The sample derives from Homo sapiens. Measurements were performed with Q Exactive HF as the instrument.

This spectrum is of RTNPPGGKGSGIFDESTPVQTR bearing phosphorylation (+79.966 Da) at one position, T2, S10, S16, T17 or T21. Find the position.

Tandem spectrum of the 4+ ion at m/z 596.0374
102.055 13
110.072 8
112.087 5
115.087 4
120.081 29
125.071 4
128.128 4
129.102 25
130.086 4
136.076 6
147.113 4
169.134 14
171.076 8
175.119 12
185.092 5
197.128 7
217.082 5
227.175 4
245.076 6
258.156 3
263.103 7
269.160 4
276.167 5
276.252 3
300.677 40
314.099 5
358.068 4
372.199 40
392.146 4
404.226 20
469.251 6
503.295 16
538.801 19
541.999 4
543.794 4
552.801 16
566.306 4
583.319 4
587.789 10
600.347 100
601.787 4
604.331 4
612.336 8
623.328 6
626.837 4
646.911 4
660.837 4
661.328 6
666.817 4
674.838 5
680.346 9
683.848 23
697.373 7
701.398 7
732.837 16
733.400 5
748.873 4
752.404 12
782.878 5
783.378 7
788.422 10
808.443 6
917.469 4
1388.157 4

RTNPPGGKGS(+79.97)GIFDESTPVQTR, with S10 as the site. S10 accounts for b_12^2 at 601.787, b_14^2 at 732.837 and y_7 at 788.422, which S16 cannot do. With the modification on S10 there is a fit to y_6 at 701.398, b_14^2 at 732.837 and y_7 at 788.422; with it on T17 there is not. Fits S10, not T2: b_3 at 372.199, b_6 at 623.328 and b_7 at 680.346.

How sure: firm
Interpreted peaks: 175.119 = y_1, 276.167 = y_2, 404.226 = y_3, 503.295 = y_4, 600.347 = y_5, 300.677 = y_5^2, 701.398 = y_6, 788.422 = y_7, 917.469 = y_8, 258.156 = b_2, 372.199 = b_3, 469.251 = b_4, 566.306 = b_5, 623.328 = b_6, 680.346 = b_7, 808.443 = b_8, 601.787 = b_12^2, 732.837 = b_14^2, 583.319 = y_5-17, 552.801 = b_12-98^2, 683.848 = b_14-98^2, 169.134 = PV-28 internal, 197.128 = PV internal, 217.082 = ES internal, 245.076 = DE internal, 263.103 = FD internal, 392.146 = FDE internal, 102.055 = Imm-E, 112.087 = Imm-R-17, 120.081 = Imm-F